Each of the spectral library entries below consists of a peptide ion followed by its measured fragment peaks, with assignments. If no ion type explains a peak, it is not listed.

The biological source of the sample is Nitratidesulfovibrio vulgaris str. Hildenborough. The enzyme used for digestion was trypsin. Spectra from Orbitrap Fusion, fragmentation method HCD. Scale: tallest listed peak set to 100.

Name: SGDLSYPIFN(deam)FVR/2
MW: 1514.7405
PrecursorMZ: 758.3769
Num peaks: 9
136.076 7 imm Y
260.089 37 b3
421.257 39 y3
536.289 7 y4
683.354 6 y5
893.492 100 y7
1056.555 20 y8
1143.591 26 y9
1256.678 6 y10
Probability correct: 0.99

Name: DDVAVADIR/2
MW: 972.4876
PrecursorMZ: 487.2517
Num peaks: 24
112.087 1 imm R-NH3
143.119 11 internal-VA-CO
158.093 2 y1-NH3
171.114 10 internal-VA
175.120 11 y1
203.067 13 a2
229.119 3 internal-DI
231.062 25 b2
271.177 4 y2-NH3
286.141 4 internal-DVA
288.204 100 y2
302.136 5 a3
312.121 2 b3-H2O
330.131 29 b3
357.177 1 internal-AVAD
383.156 1 b4-H2O
401.169 11 b4
403.231 6 y3
457.244 2 y4-NH3
474.267 22 y4
556.310 1 y5-NH3
573.337 43 y5
644.376 78 y6
743.443 12 y7
Probability correct: 0.99